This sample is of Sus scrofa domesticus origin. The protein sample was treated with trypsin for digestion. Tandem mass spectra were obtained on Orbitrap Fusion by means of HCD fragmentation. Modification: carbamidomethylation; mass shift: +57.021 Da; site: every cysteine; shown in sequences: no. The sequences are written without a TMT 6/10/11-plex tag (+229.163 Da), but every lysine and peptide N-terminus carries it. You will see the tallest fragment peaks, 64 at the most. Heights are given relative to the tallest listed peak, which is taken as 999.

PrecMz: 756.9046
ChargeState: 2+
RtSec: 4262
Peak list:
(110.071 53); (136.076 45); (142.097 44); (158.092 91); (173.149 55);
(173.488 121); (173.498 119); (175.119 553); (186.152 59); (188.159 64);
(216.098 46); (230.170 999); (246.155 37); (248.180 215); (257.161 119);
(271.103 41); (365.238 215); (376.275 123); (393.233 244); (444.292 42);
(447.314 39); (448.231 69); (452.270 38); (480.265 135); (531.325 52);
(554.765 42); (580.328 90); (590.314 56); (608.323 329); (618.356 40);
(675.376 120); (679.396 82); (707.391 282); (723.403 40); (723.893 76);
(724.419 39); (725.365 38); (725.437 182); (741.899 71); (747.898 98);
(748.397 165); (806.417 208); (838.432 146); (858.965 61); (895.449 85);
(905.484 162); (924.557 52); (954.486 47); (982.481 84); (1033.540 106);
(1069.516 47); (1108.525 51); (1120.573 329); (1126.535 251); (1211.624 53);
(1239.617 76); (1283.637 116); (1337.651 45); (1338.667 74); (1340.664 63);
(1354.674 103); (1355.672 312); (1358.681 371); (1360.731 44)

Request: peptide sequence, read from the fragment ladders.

In neutral form, the 2+ precursor at m/z 756.9046 has a mass of 1511.795 Da.

Start at 19.018 (water plus a proton) and follow the y series from the C-terminus:
y1 175.119: +156.101 = R
y 444.292: +269.173 = a gap (could be L/I + R, in either order)
y 531.325: +87.033 = S
y 618.356: +87.031 = S
y 675.376: +57.020 = G
y 806.417: +131.041 = M
y 905.484: +99.067 = V
y 1033.540: +128.056 = Q
y 1120.573: +87.033 = S
Step from the last y ion to MH+: 392.23 = Y with the terminal +229.16

The b ions, taken from the N-terminus, build up from a proton (1.007):
b1 393.233: +392.226 = Y with the terminal +229.16
b2 480.265: +87.032 = S
b3 608.323: +128.058 = Q
b4 707.391: +99.068 = V
b5 838.432: +131.041 = M
b6 895.449: +57.017 = G
b7 982.481: +87.032 = S
b8 1069.516: +87.035 = S
b9 1126.535: +57.019 = G
b10 1239.617: +113.082 = L/I
Subtract the last b ion from the whole peptide (MH+, less water): 255.17 = a gap (could be R + V, in either order)

Between the cleavages of b 1239.617 and y 175.119, by the precursor mass: 99.07 = V

The spectrum is assigned to YSQVMGSSGIVR, calculated mass 1511.797 Da. Caveat: nothing in these steps tells L from I.

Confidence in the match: 0.99
Ions assigned: 136.076 -> Imm-Y, 158.092 -> y(1)-NH3, 175.119 -> y(1), 216.098 -> int SQ, 230.170 -> tag ion, 257.161 -> y(2)-NH3, 365.238 -> a(1), 393.233 -> b(1), 444.292 -> y(4), 452.270 -> a(2), 480.265 -> b(2), 531.325 -> y(5), 580.328 -> a(3), 590.314 -> b(3)-H2O, 608.323 -> b(3), 618.356 -> y(6), 675.376 -> y(7), 679.396 -> a(4), 707.391 -> b(4), 747.898 -> prec-H2O++, 748.397 -> prec-NH3++, 806.417 -> y(8), 838.432 -> b(5), 895.449 -> b(6), 905.484 -> y(9), 954.486 -> a(7), 982.481 -> b(7), 1033.540 -> y(10), 1069.516 -> b(8), 1108.525 -> b(9)-H2O, 1120.573 -> y(11), 1126.535 -> b(9), 1211.624 -> a(10), 1239.617 -> b(10)